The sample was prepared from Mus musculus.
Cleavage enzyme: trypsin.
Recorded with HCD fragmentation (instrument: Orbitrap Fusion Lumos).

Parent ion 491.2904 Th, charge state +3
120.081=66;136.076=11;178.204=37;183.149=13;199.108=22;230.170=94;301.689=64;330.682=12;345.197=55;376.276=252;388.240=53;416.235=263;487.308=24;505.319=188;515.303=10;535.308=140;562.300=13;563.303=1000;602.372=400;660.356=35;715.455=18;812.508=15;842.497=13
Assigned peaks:
* 376.276 = y1+
* 505.319 = y2+
* 602.372 = y3+
* 301.689 = y3++
* 715.455 = y4+
* 812.508 = y5+
* 345.197 = b1+
* 416.235 = b2+
* 563.303 = b3+
* 660.356 = b4+
* 487.308 = y2-H2O+
* 388.240 = a2+
* 535.308 = a3+
* 120.081 = Imm-F
* 230.170 = intact tag
Putative peptide: [TMT6plex]-DAFPPLPEK[TMT6plex]
Probability: 99%
Alternatives: none
Modifications: a TMT 6/10/11-plex tag on the N-terminus and a TMT 6/10/11-plex tag on K9 | Formula: C64[13C]8H112N12[15N]2O18 | Precursor error: +0.4 ppm | Cleavages seen: 8 of 8 | Source protein: Vigilin (Hdlbp, Q8VDJ3) | Position in protein: 42-50 | Organism: Mus musculus